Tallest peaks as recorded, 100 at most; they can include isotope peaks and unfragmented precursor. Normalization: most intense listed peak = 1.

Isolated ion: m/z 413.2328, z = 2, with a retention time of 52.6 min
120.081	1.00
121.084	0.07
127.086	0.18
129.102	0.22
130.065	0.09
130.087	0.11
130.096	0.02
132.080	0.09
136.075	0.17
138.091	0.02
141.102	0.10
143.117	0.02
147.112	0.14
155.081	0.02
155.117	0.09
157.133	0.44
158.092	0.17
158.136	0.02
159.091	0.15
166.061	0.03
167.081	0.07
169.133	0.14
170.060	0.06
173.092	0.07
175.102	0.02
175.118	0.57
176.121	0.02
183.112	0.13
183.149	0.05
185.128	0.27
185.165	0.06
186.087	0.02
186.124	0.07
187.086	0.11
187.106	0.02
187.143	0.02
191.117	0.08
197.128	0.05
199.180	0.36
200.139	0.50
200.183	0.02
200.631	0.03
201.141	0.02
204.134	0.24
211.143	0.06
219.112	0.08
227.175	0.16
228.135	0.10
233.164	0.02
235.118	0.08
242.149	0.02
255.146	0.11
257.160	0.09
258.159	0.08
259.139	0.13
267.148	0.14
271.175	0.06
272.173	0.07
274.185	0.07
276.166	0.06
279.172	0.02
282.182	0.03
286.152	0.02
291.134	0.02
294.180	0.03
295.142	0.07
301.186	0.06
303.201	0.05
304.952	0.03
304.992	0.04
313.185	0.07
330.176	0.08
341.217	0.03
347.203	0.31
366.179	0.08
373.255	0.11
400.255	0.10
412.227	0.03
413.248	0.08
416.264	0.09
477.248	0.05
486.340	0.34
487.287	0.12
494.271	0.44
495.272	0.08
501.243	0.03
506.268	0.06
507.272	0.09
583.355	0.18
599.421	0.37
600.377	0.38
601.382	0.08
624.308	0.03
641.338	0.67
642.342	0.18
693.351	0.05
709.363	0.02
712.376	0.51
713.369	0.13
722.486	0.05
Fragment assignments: 120.081 (imm. F); 641.338 (y5); 175.118 (y1); 712.376 (y6); 494.271 (y4); 157.133 (a2); 347.203 (y3); 185.128 (b2); 642.342 (y5 iso1); 158.092 (y1-NH3); 259.139 (y2-NH3); 366.179 (internal AFF); 495.272 (y4 iso1); 330.176 (y3-NH3); 121.084 (imm. F iso1); 276.166 (y2); 477.248 (y4-NH3); 624.308 (y5-NH3); 176.121 (y1 iso1); 158.136 (a2 iso1)
Match: IAFFATR
Conf.: confident, 99%
PTMs: none; Calculated monoisotopic mass: 824.4545 Da; Precursor error: -4.1 ppm; Source protein: Histone-lysine N-methyltransferase SUV39H1 (Suv39h1, O54864); Taxon: Mus musculus; Precursor neutral mass: 824.451 Da; Residues the ladder does not order: none

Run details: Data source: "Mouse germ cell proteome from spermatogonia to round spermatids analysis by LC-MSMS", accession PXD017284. Sample source (organism): Mus musculus. Conditions of this sample: material: male germ cells; fraction: fraction 5. Protease used: trypsin. Fragmentation: HCD; instrument: Q Exactive HF.